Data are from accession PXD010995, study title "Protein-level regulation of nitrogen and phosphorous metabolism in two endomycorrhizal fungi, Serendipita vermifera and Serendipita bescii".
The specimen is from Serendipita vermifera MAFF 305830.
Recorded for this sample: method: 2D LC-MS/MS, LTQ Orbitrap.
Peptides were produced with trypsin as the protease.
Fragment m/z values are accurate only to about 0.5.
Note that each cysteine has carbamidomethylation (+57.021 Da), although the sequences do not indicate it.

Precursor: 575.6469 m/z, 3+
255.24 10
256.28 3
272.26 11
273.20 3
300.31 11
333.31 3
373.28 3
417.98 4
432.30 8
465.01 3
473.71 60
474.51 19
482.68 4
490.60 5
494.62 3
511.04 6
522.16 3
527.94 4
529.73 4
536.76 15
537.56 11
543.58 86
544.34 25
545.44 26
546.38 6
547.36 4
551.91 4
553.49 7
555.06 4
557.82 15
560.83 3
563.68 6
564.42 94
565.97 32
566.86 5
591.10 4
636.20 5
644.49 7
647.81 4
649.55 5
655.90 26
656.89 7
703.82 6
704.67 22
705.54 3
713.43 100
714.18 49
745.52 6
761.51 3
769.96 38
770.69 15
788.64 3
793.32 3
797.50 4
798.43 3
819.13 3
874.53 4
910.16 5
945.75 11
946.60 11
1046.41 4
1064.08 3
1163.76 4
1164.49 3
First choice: WLDTHPTETVIVSVK (secure, 99%)
Modified residues: none | Monoisotopic mass: 1723.9145 Da | Error: +2.5 ppm | Bond coverage: 10 of 14 | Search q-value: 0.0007 | Source protein: Phosphatidylinositol-specific phospholipase C X domain-containing protein (M408DRAFT_331671, A0A0C2X5Z1) | Species: Serendipita vermifera | Residues whose order the peaks leave open: T4-H5, P6-T7, S13-K15
Peaks accounted for: 333.31 [y3 +SVK], 432.30 [y4 +V], 545.44 [y5 +I], 644.49 [y6 +V], 745.52 [y7 +T], 373.28 [y7 2+], 874.53 [y8 +E], 536.76 [y10 2+ +PT], 655.90 [y12 2+ +TH], 713.43 [y13 2+ +D], 769.96 [y14 2+ +L], 300.31 [b2 +WL], 704.67 [y13-H2O 2+], 272.26 [a2], 546.38 [y5 isotope]